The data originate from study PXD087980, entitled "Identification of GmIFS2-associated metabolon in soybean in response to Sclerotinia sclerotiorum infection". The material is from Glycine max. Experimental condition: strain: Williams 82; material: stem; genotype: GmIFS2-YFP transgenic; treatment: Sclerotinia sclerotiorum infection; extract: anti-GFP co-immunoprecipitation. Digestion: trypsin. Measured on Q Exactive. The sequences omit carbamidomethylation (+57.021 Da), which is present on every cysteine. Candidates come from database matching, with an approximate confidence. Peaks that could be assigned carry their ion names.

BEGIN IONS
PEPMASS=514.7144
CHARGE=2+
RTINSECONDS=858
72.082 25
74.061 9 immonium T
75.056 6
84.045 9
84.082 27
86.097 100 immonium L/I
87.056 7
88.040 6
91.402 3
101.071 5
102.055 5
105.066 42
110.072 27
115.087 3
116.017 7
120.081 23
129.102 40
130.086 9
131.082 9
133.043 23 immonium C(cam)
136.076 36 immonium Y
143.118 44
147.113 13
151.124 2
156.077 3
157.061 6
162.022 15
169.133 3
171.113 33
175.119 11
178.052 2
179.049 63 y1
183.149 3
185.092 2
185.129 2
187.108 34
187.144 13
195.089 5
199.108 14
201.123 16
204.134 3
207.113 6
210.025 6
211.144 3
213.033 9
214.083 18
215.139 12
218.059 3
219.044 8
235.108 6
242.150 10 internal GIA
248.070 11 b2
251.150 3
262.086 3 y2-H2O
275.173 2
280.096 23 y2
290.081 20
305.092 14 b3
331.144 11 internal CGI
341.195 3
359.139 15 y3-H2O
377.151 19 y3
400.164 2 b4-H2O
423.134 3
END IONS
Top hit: SCGIAYPTC
Conf.: confident
Formula: C42H65N11O15S2
Error: +3.8 ppm
Explained intensity: 37%
Bond coverage: 5 of 8
Protein match: Bifunctional inhibitor/plant lipid transfer protein/seed storage helical domain-containing protein (LOC100306479, A0A0R0FHG0)
Organism: Glycine max